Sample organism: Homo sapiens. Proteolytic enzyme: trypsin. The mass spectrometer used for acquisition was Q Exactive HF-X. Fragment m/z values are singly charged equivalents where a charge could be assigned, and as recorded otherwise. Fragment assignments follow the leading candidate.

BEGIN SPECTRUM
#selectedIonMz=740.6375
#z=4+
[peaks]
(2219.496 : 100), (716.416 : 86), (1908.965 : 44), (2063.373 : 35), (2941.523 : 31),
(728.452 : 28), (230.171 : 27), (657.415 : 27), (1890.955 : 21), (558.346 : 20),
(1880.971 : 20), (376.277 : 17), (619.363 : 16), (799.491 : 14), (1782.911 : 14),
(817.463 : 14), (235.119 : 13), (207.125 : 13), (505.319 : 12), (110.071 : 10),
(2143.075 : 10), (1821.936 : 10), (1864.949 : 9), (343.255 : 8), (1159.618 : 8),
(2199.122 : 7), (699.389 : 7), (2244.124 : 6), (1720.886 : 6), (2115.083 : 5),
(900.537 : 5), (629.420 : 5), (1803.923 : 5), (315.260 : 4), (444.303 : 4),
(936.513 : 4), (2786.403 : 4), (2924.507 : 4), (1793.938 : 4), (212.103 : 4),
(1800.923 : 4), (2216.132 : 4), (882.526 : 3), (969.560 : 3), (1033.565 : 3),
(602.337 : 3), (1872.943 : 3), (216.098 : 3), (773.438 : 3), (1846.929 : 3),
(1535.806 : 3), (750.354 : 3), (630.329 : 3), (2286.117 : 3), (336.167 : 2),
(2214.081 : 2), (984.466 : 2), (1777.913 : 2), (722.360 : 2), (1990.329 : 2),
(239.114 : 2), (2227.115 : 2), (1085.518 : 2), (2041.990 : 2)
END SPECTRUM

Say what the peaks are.
376.277 [y(1)] | 505.319 [y(2)] | 619.363 [y(3)] | 716.416 [y(4)] | 817.463 [y(5)] | 1800.923 [y(14)] | 343.255 [b(1)] | 444.303 [b(2)] | 558.346 [b(3)] | 657.415 [b(4)] | 728.452 [b(5)] | 799.491 [b(6)] | 900.537 [b(7)] | 1159.618 [b(10)] | 1535.806 [b(13)] | 1720.886 [b(15)] | 1821.936 [b(16)] | 1908.965 [b(17)] | 2143.075 [b(19)] | 2244.124 [b(20)] | 602.337 [y(3)-NH3] | 699.389 [y(4)-NH3] | 936.513 [y(6)-H2O] | 1033.565 [y(7)-H2O] | 1782.911 [y(14)-H2O] | 2041.990 [y(17)-H2O] | 2214.081 [y(19)-H2O] | 2286.117 [y(20)-NH3] | 882.526 [b(7)-H2O] | 969.560 [b(8)-H2O] | 1803.923 [b(16)-H2O] | 1890.955 [b(17)-H2O] | 2227.115 [b(20)-NH3] | 315.260 [a(1)] | 629.420 [a(4)] | 1793.938 [a(16)] | 1880.971 [a(17)] | 2115.083 [a(19)] | 2216.132 [a(20)] | 207.125 [PH-CO internal] | 212.103 [PN internal] | 216.098 [TN internal] | 235.119 [PH internal] | 239.114 [HT internal] | 336.167 [PHT internal] | 110.071 [imm H] | 230.171 [intact tag]

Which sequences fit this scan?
{"(tmt)-LTNVAATSGDGYRGQTSPHTPNEK(tmt)": 0.99}

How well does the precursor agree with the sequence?
By calculation the m/z is 740.6373, which means an error of +0.3 ppm.

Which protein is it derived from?
Prolyl 3-hydroxylase 1 (P3H1, Q32P28), residues 489 to 512.

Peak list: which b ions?
b1, b2, b3, b4, b5, b6, b7, b10, b13, b15, b16, b17, b19 and b20.